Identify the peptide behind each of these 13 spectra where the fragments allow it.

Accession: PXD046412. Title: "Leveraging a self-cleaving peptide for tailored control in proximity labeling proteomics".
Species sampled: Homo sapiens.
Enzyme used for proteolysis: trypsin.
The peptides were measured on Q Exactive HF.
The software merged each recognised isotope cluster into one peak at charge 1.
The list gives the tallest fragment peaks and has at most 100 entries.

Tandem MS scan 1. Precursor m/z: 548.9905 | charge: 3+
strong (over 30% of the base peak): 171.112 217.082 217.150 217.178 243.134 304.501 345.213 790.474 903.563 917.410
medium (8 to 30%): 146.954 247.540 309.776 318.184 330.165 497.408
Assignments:
* 345.213 = y3
* 790.474 = y7
* 903.563 = y8
* 171.112 = b2
* 318.184 = int LGF
* 330.165 = int SEL
Putative IDs:
#1 AVSELELLGFIKPTK | 0.90

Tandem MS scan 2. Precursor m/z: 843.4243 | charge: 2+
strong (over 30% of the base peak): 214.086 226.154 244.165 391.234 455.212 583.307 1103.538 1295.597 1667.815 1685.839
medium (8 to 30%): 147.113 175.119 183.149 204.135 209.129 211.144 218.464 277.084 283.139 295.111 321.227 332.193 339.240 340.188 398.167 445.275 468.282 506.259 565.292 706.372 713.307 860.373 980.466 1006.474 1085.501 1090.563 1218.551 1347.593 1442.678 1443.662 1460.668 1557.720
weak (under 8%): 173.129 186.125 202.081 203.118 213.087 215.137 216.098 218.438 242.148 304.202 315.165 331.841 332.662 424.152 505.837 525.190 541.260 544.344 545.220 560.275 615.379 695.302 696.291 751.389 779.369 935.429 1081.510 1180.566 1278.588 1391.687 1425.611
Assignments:
* 147.113 = y1
* 244.165 = y2
* 391.234 = y3
* 506.259 = y4
* 706.372 = y6
* 935.429 = y8
* 1006.474 = y9
* 1103.538 = y10
* 1218.551 = y11
* 1347.593 = y12
* 1460.668 = y13
* 1557.720 = y14
* 779.369 = y14++
* 226.154 = b2
* 339.240 = b3
* 468.282 = b4
* 583.307 = b5
* 751.389 = b7
* 980.466 = b9
* 1081.510 = b10
* 541.260 = b10++
* 1180.566 = b11
* 1295.597 = b12
* 1442.678 = b13
* 1443.662 = y13-NH3
* 209.129 = b2-NH3
* 321.227 = b3-H2O
* 565.292 = b5-H2O
* 1278.588 = b12-NH3
* 1685.839 = parent
* 183.149 = int PI-CO
* 211.144 = int PI
* 213.087 = int DP
* 283.139 = int PAN
* 340.188 = int PIE
* 398.167 = int DPAN
* 455.212 = int PIED
Putative IDs:
#1 KPIEDPANDTVDFPK | 0.99

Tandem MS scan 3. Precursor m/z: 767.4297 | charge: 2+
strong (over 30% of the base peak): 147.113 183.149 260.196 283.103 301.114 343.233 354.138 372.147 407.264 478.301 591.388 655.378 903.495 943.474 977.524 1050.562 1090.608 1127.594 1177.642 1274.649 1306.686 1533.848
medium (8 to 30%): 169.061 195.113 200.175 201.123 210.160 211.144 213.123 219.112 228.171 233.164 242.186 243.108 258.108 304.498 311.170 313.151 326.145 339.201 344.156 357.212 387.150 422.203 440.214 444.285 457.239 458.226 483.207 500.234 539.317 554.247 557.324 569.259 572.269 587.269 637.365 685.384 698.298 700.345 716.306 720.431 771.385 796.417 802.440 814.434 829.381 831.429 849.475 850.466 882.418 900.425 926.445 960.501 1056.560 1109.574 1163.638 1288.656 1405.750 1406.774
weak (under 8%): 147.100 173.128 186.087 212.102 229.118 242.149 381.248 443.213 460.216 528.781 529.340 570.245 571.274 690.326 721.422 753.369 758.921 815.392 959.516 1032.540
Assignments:
* 147.113 = y1
* 260.196 = y2
* 407.264 = y3
* 478.301 = y4
* 591.388 = y5
* 720.431 = y6
* 849.475 = y7
* 977.524 = y8
* 1090.608 = y9
* 1177.642 = y10
* 1306.686 = y11
* 1405.750 = y12
* 228.171 = b2
* 357.212 = b3
* 557.324 = b5
* 685.384 = b6
* 814.434 = b7
* 943.474 = b8
* 1056.560 = b9
* 528.781 = b9++
* 1127.594 = b10
* 1274.649 = b11
* 242.186 = y2-H2O
* 959.516 = y8-H2O
* 960.501 = y8-NH3
* 1288.656 = y11-H2O
* 210.160 = b2-H2O
* 211.144 = b2-NH3
* 339.201 = b3-H2O
* 539.317 = b5-H2O
* 796.417 = b7-H2O
* 926.445 = b8-NH3
* 1109.574 = b10-H2O
* 200.175 = a2
* 758.921 = parent-NH3++
* 1533.848 = parent
* 173.128 = int SL-CO
* 201.123 = int SL
* 219.112 = int AF
* 229.118 = int VE
* 242.149 = int LQ
* 258.108 = int QE
* 387.150 = int QEE
* 443.213 = int EEIA
* 458.226 = int ESLQ
* 500.234 = int LQEE
Putative IDs:
#1 KVESLQEEIAFLK | 0.99

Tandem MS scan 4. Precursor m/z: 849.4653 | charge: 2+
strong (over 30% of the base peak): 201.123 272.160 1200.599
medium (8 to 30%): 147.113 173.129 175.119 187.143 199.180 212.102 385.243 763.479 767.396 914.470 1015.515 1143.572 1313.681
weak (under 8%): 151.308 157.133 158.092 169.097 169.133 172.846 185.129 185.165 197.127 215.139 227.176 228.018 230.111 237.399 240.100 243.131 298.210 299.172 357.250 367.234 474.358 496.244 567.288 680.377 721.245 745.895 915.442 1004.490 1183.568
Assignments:
* 175.119 = y1
* 496.244 = y4
* 567.288 = y5
* 680.377 = y6
* 767.396 = y7
* 914.470 = y8
* 1015.515 = y9
* 1143.572 = y10
* 1200.599 = y11
* 1313.681 = y12
* 201.123 = b2
* 272.160 = b3
* 385.243 = b4
* 158.092 = y1-NH3
* 1183.568 = y11-NH3
* 367.234 = b4-H2O
* 173.129 = a2
* 357.250 = a4
* 157.133 = int LA-CO
* 185.129 = int LA
* 199.180 = int LL-CO
* 212.102 = int QT-H2O
* 227.176 = int LL
* 230.111 = int QT
* 298.210 = int LAL
* 299.172 = int LGQ
Putative IDs:
#1 SLALLGQTFSLASSFR | 0.99

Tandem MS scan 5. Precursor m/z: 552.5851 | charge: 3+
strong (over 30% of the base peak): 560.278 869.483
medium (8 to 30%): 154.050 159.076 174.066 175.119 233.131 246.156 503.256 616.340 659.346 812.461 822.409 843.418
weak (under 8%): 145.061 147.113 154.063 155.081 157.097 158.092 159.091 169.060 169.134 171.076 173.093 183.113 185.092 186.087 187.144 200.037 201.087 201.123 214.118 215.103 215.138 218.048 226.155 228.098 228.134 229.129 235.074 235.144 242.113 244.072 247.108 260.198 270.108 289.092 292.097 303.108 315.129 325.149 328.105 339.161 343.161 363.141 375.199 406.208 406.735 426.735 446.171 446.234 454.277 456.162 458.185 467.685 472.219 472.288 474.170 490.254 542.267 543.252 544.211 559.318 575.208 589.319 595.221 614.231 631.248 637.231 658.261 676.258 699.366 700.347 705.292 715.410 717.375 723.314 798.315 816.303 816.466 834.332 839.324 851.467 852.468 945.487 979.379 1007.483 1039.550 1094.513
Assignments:
* 175.119 = y1
* 246.156 = y2
* 375.199 = y3
* 159.076 = b2
* 158.092 = y1-NH3
* 229.129 = y2-NH3
* 159.091 = imm(W)
Putative IDs:
#1 TGYNGIWSEWSEAR | 0.50

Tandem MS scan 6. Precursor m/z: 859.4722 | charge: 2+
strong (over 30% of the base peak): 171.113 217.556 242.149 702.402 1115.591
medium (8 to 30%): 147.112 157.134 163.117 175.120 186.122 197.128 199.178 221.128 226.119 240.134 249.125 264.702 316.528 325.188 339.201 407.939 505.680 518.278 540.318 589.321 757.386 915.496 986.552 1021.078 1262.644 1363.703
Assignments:
* 147.112 = y1
* 518.278 = y4
* 589.321 = y5
* 702.402 = y6
* 915.496 = y8
* 986.552 = y9
* 1115.591 = y10
* 1262.644 = y11
* 1363.703 = y12
* 171.113 = b2
* 242.149 = b3
* 221.128 = int TF-CO
* 249.125 = int TF
Putative IDs:
#1 VAALTFEANVLAELEK | 0.99

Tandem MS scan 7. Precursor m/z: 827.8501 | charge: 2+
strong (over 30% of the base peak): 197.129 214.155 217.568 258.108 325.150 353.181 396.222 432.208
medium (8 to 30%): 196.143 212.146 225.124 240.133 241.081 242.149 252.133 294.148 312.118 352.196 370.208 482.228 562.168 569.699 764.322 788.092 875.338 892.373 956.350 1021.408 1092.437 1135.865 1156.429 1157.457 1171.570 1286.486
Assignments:
* 294.148 = y2
* 1156.429 = y9
* 242.149 = b2
* 370.208 = b3
* 892.373 = y7-CH4SO
* 1021.408 = y8-CH4SO
* 225.124 = b2-NH3
* 352.196 = b3-H2O
* 353.181 = b3-NH3
* 482.228 = b4-NH3
* 214.155 = a2
Putative IDs:
#1 QLQEAEQEM[Oxidation]EEM[Oxidation]K | 0.90

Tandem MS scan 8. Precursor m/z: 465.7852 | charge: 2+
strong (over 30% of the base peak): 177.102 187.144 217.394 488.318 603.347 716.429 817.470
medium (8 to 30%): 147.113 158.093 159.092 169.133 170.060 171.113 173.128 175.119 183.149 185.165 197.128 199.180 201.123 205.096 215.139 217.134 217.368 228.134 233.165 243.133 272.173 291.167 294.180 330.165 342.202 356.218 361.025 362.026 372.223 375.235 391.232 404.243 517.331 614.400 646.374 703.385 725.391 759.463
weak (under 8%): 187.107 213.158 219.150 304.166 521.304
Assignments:
* 175.119 = y1
* 375.235 = y3
* 488.318 = y4
* 603.347 = y5
* 716.429 = y6
* 817.470 = y7
* 215.139 = b2
* 158.093 = y1-NH3
* 197.128 = b2-H2O
* 187.144 = a2
* 173.128 = int LS-CO
* 201.123 = int LS
* 330.165 = int TLD
* 342.202 = int LDL
Putative IDs:
#1 ITLDLLSR | 0.99

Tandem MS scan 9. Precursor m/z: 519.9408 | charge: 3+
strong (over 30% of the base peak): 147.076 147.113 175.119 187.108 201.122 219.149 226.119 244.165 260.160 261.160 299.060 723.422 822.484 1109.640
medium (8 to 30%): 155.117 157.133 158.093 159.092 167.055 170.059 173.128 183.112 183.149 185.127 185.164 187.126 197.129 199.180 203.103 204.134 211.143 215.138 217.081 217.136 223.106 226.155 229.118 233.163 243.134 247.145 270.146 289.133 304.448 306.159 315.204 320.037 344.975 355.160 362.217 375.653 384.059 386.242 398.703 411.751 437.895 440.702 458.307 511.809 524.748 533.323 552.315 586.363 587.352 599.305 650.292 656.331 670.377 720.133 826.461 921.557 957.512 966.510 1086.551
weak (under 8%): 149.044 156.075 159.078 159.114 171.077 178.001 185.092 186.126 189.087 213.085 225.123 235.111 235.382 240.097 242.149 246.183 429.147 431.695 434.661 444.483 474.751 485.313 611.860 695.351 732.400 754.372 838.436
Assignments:
* 147.113 = y1
* 246.183 = y2
* 533.323 = y5
* 670.377 = y6
* 826.461 = y8
* 957.512 = y9
* 1086.551 = y10
* 656.331 = y12++
* 437.895 = y12+++
* 247.145 = b2
* 315.204 = y3-H2O
* 599.305 = y11-NH3++
* 219.149 = a2
Putative IDs:
#1 FVPQEMGVHTVSVK | 0.90

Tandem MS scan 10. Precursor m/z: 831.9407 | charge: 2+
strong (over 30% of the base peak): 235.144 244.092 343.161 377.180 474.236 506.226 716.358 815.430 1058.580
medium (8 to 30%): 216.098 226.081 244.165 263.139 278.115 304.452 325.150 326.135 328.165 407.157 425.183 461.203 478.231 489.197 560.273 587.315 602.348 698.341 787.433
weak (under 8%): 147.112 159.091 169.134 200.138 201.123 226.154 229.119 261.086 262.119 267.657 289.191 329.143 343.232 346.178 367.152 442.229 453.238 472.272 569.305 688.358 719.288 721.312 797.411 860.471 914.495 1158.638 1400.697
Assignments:
* 147.112 = y1
* 244.165 = y2
* 343.232 = y3
* 472.272 = y4
* 860.471 = y7
* 1058.580 = y9
* 263.139 = b2
* 377.180 = b3
* 506.226 = b4
* 226.154 = y2-H2O
* 489.197 = b4-NH3
* 235.144 = a2
* 478.231 = a4
* 325.150 = int NEV-H2O
* 343.161 = int NEV
* 407.157 = int YNE
* 474.236 = int PTFQ
* 587.315 = int PTFQL
* 716.358 = int PTFQLE
Putative IDs:
#1 VYNEVPTFQLEVPK | 0.99

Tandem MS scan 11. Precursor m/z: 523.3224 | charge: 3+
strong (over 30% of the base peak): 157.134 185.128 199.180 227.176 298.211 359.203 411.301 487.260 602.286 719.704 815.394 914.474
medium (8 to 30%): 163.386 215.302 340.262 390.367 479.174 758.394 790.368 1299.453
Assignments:
* 359.203 = y6++
* 227.176 = b2
* 340.262 = b3
* 199.180 = a2
Putative IDs:
#1 LLLLREIVINESR | 0.90

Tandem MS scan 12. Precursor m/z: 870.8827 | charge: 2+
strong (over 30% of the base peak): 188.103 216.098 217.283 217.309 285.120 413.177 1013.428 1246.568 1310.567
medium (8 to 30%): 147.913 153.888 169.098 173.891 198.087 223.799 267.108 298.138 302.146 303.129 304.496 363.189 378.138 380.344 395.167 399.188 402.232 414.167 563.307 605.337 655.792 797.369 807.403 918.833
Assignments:
* 363.189 = y3
* 563.307 = y5
* 797.369 = y7
* 1013.428 = y9
* 1310.567 = y12
* 655.792 = y12++
* 216.098 = b2
* 303.129 = b3
* 198.087 = b2-H2O
* 285.120 = b3-H2O
* 413.177 = b4-H2O
* 414.167 = b4-NH3
* 188.103 = a2
* 169.098 = int PA
* 298.138 = int PAE
* 399.188 = int PAET
Putative IDs:
#1 QSSQPAETDSM[Oxidation]SLSEK | 0.90

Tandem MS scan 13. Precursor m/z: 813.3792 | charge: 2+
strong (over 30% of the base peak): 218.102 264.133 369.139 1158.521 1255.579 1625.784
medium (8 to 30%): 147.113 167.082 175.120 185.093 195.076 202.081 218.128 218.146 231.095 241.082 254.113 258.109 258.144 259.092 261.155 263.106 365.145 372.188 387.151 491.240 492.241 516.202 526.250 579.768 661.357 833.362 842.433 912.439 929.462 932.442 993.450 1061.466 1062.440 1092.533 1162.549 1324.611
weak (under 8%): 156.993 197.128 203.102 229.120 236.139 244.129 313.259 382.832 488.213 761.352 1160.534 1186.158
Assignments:
* 147.113 = y1
* 261.155 = y2
* 491.240 = y4
* 661.357 = y6
* 1092.533 = y10
* 259.092 = b2
* 387.151 = b3
* 244.129 = y2-NH3
* 372.188 = y3-H2O
* 929.462 = y9-CH4SO
* 241.082 = b2-H2O
* 369.139 = b3-H2O
* 231.095 = a2
Putative IDs:
#1 EEQFVGQM[Oxidation]GLTENK | 0.99